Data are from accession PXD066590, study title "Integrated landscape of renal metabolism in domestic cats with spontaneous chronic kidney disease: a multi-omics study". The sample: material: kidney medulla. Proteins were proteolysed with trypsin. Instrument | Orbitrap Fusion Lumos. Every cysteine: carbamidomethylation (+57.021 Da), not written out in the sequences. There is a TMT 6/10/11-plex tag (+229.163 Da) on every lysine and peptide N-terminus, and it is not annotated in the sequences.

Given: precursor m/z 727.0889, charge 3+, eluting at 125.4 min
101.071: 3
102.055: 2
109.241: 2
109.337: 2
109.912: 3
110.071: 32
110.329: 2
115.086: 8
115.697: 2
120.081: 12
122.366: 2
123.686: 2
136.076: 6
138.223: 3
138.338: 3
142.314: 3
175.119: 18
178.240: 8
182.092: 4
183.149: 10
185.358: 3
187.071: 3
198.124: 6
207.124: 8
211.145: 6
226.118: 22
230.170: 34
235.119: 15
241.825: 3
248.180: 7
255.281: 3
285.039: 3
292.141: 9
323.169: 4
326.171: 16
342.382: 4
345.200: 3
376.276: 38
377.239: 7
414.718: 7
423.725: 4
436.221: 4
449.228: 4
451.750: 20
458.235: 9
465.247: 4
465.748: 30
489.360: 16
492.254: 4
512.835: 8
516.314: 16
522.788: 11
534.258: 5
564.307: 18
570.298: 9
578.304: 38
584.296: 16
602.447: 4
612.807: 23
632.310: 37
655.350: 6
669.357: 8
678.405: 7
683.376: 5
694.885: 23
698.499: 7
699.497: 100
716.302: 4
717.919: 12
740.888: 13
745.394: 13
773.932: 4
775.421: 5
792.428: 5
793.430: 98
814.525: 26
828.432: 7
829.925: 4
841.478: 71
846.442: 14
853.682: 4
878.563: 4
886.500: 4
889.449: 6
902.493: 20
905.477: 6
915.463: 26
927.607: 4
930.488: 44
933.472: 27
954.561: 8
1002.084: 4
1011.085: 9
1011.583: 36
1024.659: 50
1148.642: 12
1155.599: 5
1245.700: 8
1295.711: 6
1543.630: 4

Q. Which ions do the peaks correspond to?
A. 376.276 = y1+ +K, 489.360 = y2+ +L, 602.447 = y3+ +L, 699.497 = y4+ +P, 814.525 = y5+ +D, 927.607 = y6+ +I, 1024.659 = y7+ +P, 512.835 = y7++, 377.239 = b1+ +F, 678.405 = b4+ +TIS, 793.430 = b5+ +D, 930.488 = b6+ +H, 465.748 = b6++, 1155.599 = b8+ +PQ, 578.304 = b8++, 683.376 = b10++ +PI, 740.888 = b11++ +D, 902.493 = b14++ +PLL, 775.421 = b5-H2O+, 183.149 = int. PI-CO, 198.124 = int. PQ-CO, 207.124 = int. HP-CO, 211.145 = int. PI, 226.118 = int. PQ, 235.119 = int. HP, 323.169 = int. PQP, 326.171 = int. PID, 101.071 = imm. Q, 110.071 = imm. H, 120.081 = imm. F, 230.170 = whole tag

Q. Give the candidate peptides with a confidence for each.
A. FTISDHPQPIDPLLK - 0.99

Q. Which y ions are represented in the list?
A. y1, y2, y3, y4, y5, y6 and y7.

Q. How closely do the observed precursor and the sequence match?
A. Theory gives m/z 727.0891; the error is then -0.3 ppm.